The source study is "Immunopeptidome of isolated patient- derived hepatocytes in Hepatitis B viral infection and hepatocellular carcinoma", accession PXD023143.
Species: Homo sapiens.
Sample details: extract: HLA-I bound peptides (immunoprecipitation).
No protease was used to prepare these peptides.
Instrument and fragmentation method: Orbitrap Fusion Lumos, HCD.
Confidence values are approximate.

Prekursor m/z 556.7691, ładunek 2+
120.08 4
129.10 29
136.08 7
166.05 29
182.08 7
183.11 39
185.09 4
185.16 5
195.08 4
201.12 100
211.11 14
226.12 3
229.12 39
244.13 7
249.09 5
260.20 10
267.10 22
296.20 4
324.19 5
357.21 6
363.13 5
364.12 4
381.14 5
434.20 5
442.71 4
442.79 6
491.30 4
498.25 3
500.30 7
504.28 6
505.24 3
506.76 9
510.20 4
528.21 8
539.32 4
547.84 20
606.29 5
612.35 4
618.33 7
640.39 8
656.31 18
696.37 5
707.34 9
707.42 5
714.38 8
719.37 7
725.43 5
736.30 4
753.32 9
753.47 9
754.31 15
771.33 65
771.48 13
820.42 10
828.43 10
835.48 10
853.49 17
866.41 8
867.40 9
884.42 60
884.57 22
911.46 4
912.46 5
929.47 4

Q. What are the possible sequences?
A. EVIDKFNTM[Oxidation] (very high)

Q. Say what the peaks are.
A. 120.08 F immonium; 166.05 y1; 201.12 a2; 211.11 b2-H2O; 229.12 b2; 244.13 internal-DK; 249.09 y2-H2O; 267.10 y2; 324.19 b3-H2O; 357.21 internal-IDK; 363.13 y3-H2O; 364.12 y3-NH3; 381.14 y3; 434.20 y7-NH3++; 442.71 y7++; 504.28 internal-IDKF; 505.24 internal-DKFN; 510.20 y4-H2O; 528.21 y4; 656.31 y5; 707.34 y6-CH4SO; 714.38 b6-H2O; 753.32 y6-H2O; 754.31 y6-NH3; 771.33 y6; 820.42 y7-CH4SO; 828.43 b7-H2O; 866.41 y7-H2O; 867.40 y7-NH3; 884.42 y7; 929.47 b8-H2O
Likely also present: EVINRIQKL, charge 2, m/z 556.84; its peaks: 260.20 y2; 612.35 b5; 725.43 b6; 771.48 y6; 853.49 b7; 884.57 y7